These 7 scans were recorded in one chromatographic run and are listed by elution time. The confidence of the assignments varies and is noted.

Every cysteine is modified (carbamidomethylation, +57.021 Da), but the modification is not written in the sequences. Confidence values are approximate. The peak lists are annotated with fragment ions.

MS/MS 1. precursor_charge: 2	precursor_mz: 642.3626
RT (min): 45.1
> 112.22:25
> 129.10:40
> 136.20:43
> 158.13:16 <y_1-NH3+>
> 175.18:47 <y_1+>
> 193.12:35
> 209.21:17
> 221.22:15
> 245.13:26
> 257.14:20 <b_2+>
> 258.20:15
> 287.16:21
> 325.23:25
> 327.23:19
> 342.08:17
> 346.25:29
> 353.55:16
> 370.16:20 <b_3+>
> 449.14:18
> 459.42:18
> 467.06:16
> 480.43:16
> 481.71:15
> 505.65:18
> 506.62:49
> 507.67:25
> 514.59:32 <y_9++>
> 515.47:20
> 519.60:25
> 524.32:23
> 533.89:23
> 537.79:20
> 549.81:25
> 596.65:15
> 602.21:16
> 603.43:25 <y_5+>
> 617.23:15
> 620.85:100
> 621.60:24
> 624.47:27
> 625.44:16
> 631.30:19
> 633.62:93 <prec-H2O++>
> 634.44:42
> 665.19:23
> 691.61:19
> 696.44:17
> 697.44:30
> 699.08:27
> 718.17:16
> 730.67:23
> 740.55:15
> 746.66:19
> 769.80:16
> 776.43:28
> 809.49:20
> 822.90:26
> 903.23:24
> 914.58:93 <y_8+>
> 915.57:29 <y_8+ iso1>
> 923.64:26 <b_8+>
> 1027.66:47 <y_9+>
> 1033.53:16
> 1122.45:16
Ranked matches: {"[+43.0058]-GRLPTINQVSR": 0.75}
Observed mass: 1282.711 Da

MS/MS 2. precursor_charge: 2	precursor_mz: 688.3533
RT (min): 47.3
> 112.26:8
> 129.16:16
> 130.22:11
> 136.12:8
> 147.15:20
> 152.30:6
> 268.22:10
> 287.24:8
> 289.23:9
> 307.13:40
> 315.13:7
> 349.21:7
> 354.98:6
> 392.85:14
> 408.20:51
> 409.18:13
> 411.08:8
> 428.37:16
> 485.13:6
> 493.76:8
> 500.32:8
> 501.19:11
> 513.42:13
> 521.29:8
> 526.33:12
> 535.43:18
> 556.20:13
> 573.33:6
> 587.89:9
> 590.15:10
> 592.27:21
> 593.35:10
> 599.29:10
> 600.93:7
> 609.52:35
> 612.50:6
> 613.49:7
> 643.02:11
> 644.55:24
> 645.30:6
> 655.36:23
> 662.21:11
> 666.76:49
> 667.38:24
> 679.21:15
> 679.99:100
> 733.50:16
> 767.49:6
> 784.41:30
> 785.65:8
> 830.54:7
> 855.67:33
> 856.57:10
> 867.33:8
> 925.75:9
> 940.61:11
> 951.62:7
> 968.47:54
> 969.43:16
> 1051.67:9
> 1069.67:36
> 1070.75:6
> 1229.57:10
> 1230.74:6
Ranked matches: unidentified
Observed mass: 1374.692 Da

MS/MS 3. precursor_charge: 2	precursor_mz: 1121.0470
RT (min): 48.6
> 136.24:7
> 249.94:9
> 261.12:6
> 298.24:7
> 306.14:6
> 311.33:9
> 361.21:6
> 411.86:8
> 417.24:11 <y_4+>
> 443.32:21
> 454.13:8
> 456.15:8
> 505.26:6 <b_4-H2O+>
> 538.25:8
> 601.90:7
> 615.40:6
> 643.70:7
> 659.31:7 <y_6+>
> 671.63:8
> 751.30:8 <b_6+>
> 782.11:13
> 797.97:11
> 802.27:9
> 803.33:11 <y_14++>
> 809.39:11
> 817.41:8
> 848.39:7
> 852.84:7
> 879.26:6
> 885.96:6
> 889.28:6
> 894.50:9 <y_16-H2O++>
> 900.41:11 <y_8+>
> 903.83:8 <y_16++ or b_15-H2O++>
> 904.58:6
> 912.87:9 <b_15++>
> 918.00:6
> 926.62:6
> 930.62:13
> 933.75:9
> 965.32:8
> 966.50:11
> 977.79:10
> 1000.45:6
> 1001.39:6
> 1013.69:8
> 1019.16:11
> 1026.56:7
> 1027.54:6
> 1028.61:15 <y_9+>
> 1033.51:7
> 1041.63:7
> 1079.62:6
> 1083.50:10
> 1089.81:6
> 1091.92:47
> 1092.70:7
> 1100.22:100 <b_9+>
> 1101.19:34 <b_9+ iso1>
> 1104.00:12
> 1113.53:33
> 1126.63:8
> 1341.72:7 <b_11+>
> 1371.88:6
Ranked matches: {"[+43.0058]-NYDSNNFSDLKQINKGNVK": 0.70}
Observed mass: 2240.079 Da

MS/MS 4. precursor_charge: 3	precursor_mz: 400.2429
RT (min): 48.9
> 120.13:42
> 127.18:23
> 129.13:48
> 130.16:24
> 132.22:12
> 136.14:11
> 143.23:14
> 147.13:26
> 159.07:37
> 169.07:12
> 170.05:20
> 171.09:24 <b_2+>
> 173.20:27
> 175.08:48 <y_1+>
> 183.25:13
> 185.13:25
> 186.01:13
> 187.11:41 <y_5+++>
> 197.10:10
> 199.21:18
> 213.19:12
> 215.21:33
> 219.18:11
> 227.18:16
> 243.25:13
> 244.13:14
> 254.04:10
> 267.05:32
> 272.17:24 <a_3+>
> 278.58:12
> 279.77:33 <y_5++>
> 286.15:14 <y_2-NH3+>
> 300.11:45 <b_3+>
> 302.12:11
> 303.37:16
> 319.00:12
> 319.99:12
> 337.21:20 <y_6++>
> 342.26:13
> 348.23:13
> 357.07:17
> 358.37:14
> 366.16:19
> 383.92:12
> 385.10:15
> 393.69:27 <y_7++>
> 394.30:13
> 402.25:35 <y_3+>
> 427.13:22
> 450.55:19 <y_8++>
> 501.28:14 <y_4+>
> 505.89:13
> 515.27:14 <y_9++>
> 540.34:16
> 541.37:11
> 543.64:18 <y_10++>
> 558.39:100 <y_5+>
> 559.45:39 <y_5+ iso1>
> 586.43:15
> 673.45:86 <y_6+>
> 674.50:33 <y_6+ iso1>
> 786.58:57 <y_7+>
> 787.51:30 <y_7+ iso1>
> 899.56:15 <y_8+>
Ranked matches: {"IGEILN[+0.9840]GVVKR": 0.99}
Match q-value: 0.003
Protein: Transcription termination/antitermination protein NusA (nusA, A0A2N9AQV6)
Observed mass: 1197.707 Da

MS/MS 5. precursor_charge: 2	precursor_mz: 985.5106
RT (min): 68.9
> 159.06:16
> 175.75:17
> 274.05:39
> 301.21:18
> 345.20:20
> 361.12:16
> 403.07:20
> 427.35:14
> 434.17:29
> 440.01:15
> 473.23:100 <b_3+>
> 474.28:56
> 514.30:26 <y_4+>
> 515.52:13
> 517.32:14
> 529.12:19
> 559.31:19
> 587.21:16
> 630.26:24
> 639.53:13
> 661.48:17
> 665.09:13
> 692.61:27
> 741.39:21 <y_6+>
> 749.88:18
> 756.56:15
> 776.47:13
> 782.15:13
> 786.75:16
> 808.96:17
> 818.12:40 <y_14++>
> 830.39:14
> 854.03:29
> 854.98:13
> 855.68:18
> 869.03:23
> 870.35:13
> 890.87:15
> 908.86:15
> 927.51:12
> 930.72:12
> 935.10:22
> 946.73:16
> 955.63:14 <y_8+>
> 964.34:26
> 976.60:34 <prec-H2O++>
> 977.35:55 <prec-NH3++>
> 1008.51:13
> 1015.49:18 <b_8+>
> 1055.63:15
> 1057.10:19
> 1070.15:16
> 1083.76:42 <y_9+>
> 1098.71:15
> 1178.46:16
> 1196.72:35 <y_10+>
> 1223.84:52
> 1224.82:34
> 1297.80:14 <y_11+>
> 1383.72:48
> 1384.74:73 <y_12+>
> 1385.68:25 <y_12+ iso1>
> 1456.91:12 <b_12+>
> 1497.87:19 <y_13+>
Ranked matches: {"[+43.0058]-EYHLSTIQTILNTHTR": 0.75}
Observed mass: 1969.007 Da

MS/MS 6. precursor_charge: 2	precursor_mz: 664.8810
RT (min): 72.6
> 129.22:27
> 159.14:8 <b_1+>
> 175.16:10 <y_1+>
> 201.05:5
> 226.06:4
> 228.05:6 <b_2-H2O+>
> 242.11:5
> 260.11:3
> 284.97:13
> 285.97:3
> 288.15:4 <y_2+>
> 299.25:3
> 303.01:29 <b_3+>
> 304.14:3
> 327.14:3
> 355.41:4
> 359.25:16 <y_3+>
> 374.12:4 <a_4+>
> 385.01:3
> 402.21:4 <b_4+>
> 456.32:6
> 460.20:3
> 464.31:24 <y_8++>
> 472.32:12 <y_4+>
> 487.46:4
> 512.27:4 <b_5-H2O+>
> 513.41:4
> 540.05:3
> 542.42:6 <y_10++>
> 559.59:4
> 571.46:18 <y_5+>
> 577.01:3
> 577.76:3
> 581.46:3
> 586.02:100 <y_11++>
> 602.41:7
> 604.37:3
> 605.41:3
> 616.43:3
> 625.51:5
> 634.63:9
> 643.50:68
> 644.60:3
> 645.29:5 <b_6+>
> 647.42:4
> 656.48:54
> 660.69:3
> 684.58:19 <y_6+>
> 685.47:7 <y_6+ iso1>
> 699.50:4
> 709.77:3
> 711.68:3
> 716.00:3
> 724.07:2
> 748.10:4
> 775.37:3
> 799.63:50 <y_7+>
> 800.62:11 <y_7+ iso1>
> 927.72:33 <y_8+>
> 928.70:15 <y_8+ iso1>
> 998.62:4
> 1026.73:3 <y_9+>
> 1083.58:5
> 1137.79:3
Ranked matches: {"[+43.0058]-DSGVKDIVIALR": 0.85}
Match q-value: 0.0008
Protein: Ketol-acid reductoisomerase (NADP(+)) (ilvC, A9VZF3)
Observed mass: 1327.747 Da

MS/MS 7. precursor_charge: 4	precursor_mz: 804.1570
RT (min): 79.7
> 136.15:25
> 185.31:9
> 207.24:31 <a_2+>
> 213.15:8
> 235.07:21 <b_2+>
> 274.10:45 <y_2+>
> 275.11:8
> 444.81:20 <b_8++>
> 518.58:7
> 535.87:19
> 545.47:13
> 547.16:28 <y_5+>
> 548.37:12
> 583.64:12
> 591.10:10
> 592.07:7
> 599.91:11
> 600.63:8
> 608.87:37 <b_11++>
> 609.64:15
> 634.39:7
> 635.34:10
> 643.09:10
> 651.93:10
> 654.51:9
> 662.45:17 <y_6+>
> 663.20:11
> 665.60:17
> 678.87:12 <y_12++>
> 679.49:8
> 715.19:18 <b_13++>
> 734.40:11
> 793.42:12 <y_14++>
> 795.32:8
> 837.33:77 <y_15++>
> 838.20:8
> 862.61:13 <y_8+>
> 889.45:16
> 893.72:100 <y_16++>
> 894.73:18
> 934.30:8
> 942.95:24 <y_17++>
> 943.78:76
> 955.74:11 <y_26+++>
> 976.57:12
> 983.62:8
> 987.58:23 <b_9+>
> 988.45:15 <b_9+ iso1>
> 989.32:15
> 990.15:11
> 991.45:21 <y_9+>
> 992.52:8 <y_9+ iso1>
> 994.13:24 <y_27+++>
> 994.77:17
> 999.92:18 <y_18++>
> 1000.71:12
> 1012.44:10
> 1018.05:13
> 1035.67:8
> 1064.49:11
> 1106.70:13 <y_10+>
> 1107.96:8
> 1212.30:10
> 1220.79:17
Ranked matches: {"YAN[+0.9840]GRPVEVTQIVLSTQHLDESLDSADVR": 0.85, "YANGR[+0.9840]PVEVTQIVLSTQHLDESLDSADVR": 0.05}
The peaks do not settle the modification site.
Protein: S-adenosylmethionine synthase (metK, A9W731)
Observed mass: 3212.599 Da

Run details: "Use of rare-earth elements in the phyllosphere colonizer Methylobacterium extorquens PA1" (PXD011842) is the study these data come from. The sample analysed here came from Methylorubrum extorquens PA1. Sample conditions: strain: PA1; material: bacterial cells. Enzymatic digestion was performed using trypsin. The peptide ions were fragmented by HCD; the mass spectrometer was Orbitrap Fusion. Fragment masses are of low resolution, good to about 0.5 m/z.